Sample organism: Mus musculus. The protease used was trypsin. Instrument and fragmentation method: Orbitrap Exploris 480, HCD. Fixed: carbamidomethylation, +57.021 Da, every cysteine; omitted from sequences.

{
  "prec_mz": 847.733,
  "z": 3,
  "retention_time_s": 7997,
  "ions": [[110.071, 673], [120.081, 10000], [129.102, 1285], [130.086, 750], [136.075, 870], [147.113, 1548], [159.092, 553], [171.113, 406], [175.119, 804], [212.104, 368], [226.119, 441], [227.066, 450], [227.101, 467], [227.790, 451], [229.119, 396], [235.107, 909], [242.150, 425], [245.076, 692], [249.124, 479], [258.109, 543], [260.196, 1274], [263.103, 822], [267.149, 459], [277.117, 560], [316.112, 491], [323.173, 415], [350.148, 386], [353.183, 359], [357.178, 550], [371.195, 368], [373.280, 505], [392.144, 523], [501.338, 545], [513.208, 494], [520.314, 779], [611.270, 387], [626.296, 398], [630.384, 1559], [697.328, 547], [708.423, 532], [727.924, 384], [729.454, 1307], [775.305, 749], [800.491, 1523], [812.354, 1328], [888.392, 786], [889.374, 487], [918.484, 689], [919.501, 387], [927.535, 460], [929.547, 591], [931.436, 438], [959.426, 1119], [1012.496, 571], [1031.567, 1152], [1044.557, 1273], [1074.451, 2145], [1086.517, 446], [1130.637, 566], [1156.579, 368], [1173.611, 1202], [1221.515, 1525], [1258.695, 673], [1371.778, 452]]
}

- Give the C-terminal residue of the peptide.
  K (lysine).

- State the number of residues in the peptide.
  21 residues.

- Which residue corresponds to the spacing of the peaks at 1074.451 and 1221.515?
  The match is phenylalanine (F): gap 147.064, residue mass 147.068.

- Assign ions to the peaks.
  147.11	y1
260.20	y2
373.28	y3
501.34	y4
630.38	y5
729.45	y6
800.49	y7
929.55	y8
1044.56	y9
1173.61	y10
263.10	b2
775.31	b6
888.39	b7
959.43	b8
1074.45	b9
1221.52	b10
611.27	b10++
129.10	y1-H2O
130.09	y1-NH3
1156.58	y10-NH3
235.11	a2
931.44	a8
171.11	internal-AV
227.07	internal-ED-H2O
229.12	internal-VE
242.15	internal-QI
245.08	internal-ED
249.12	internal-FE-CO
258.11	internal-EQ
277.12	internal-FE
316.11	internal-DEA
350.15	internal-PDH
353.18	internal-EQI-H2O
357.18	internal-VEQ
371.20	internal-EQI
392.14	internal-FED
513.21	internal-PDHY
626.30	internal-PDHYL
697.33	internal-PDHYLA
110.07	immonium H
120.08	immonium F
136.08	immonium Y

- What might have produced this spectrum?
  FDPDHYLADFFEDEAVEQILK
Confidence: 99%

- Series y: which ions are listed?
  y1, y2, y3, y4, y5, y6, y7, y8, y9 and y10.

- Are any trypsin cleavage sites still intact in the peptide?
  None present.

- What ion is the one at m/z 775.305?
  Peak at m/z 775.305, assigned b6: the first 6 residues (FDPDHY), charge 1+.